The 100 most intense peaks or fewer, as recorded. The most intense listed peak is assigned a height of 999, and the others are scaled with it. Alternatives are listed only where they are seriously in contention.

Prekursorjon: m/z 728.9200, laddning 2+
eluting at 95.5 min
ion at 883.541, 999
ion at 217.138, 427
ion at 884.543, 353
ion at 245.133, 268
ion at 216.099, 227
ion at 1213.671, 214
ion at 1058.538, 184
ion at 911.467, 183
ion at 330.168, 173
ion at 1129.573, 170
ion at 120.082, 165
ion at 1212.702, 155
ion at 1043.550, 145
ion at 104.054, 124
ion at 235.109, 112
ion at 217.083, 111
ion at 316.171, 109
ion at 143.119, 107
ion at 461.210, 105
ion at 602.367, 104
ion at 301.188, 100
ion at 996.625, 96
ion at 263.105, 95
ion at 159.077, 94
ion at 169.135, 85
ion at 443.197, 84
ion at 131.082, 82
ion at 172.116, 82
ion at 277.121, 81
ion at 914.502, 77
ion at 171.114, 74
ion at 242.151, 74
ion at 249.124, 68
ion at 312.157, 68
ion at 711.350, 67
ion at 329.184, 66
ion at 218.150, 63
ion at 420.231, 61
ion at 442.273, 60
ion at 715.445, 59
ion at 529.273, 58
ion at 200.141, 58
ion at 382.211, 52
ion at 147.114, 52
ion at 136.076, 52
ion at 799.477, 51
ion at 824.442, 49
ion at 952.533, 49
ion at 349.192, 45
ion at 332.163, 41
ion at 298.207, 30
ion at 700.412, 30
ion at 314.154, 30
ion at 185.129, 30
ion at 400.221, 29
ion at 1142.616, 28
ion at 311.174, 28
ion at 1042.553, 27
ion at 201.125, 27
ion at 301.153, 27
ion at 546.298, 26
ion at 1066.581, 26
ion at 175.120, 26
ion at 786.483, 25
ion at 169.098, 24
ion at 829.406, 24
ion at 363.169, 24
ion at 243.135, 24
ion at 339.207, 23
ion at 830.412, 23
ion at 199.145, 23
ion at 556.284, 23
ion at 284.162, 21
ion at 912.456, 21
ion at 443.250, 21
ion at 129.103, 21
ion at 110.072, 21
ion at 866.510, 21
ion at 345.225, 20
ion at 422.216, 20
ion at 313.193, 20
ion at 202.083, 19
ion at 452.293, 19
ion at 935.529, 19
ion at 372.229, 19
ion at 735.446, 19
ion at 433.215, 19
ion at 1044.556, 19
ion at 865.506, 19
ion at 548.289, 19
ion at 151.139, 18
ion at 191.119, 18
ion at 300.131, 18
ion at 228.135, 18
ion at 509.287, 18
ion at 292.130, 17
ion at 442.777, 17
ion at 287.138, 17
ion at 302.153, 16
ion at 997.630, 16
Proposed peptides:
1. MLSELPALGISGIR 99%
Mods: none
Chemical formula: C64H113N17O19S
Calculated mass: 1455.8119 Da
Cleavages seen: 9 of 13
Source protein: Ribosomal biogenesis protein LAS1L (LAS1L, Q9Y4W2)
Residues: 402-415
Neutral mass: 1455.825 Da
Annotated peaks: 175.120 [y1] | 345.225 [y3] | 602.367 [y6] | 715.445 [y7] | 786.483 [y8] | 883.541 [y9] | 442.273 [y9 2+] | 996.625 [y10] | 1212.702 [y12] | 245.133 [b2] | 332.163 [b3] | 461.210 [b4] | 866.510 [y9-NH3] | 314.154 [b3-H2O] | 443.197 [b4-H2O] | 556.284 [b5-H2O] | 217.138 [a2] | 433.215 [a4] | 242.151 [internal-ALG] | 312.157 [internal-LSE-H2O] | 330.168 [internal-LSE] | 339.207 [internal-PALG] | 443.250 [internal-LSEL] | 452.293 [internal-PALGI] | 104.054 [imm. M] | 442.777 [y9 2+ isotope] | 884.543 [y9 isotope] | 997.630 [y10 isotope]

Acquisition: The sample was taken from Homo sapiens. Conditions of this sample: material: cultured cells; fraction: HILIC fraction 06. Cleaved with trypsin. For these spectra the fragmentation method was HCD.